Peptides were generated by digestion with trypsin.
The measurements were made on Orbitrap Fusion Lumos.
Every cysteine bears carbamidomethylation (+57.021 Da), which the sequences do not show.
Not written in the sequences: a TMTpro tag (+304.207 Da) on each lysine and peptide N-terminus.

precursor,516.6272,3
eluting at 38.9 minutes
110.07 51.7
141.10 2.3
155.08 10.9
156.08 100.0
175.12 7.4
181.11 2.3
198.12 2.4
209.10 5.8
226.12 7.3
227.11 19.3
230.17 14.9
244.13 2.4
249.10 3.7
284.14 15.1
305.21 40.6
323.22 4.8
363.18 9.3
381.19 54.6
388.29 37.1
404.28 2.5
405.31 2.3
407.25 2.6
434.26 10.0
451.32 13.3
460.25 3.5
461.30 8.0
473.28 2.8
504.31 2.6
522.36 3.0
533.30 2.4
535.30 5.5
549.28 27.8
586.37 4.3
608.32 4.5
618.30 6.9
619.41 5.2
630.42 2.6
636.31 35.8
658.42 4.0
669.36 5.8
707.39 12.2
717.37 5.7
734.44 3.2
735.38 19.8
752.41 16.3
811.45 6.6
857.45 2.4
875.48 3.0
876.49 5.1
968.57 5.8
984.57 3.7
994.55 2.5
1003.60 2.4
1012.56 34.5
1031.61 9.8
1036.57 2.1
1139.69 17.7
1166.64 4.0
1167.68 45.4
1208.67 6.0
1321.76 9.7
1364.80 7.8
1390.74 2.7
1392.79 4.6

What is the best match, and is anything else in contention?
EDSVKPGAH
Confidence: 99%

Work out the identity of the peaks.
immonium H 110.07; PG internal 155.08; y1 156.08; y2-H2O 209.10; PGA internal 226.12; y2 227.11; y3 284.14; tag ion 305.21; y4-H2O 363.18; y4 381.19; y5++ 407.25; b1 434.26; b2 549.28; a3 608.32; b3-H2O 618.30; SVK internal 619.41; b3 636.31; KPGA internal 658.42; a4 707.39; b4-H2O 717.37; DSVK internal 734.44; b4 735.38; a5 1139.69; b5 1167.68; b7 1321.76; a8 1364.80; b8 1392.79

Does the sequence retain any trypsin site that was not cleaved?
No missed sites.

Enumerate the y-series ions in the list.
y1, y2, y3, y4 and y5.

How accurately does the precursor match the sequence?
The calculated value is m/z 516.6273, and the resulting error is -0.2 ppm.